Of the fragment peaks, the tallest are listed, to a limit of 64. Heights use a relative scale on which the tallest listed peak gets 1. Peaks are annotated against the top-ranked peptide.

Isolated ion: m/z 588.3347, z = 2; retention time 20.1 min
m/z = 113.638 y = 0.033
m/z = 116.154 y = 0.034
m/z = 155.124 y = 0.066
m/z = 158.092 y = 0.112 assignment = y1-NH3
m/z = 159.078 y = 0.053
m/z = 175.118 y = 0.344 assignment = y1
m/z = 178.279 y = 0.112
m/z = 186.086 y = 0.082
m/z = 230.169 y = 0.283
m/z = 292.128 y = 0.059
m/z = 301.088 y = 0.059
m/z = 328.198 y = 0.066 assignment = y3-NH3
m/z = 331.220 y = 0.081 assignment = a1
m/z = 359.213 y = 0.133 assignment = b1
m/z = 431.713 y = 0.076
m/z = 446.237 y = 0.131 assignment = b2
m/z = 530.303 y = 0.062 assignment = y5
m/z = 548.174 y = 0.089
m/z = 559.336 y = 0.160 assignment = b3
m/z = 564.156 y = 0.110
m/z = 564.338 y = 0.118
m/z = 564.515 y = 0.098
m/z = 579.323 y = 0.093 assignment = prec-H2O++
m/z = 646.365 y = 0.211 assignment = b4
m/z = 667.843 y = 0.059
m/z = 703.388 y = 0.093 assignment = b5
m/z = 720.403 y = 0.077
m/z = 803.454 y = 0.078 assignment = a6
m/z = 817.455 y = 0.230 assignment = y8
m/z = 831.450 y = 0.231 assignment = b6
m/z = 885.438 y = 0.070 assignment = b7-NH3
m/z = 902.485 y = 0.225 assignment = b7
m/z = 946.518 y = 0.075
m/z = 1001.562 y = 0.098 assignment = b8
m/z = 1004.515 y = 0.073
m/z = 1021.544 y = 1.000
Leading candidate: [TMT6plex]-ESLSGQAVR (confidence 0.99)
Calculated mass: 1174.6509 Da
Intensity explained: 49%
Cleavages seen: 8 of 8
Order taken from the database: none

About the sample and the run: The study's record names Homo sapiens and Rattus norvegicus. Protein cleavage by Arg-C. Note that the data were acquired on Orbitrap Fusion Lumos with HCD fragmentation.